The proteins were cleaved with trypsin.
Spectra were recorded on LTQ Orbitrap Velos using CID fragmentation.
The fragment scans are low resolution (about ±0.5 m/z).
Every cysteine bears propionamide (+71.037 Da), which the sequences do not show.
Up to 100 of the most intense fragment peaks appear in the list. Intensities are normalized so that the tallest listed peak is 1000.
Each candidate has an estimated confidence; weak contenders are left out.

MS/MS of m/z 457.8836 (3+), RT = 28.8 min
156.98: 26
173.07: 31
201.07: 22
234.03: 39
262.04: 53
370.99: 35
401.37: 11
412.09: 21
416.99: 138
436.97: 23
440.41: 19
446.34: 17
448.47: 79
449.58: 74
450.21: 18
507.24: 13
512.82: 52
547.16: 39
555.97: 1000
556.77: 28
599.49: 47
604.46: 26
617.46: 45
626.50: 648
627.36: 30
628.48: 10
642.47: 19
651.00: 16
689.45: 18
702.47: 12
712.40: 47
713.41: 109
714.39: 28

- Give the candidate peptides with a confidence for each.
  1) CSPDTSYFKPR (very strong, 99%)

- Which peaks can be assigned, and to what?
  a2	234.03
b2	262.04
y9++	555.97

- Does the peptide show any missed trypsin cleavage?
  The peptide contains none.

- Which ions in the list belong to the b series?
  b2.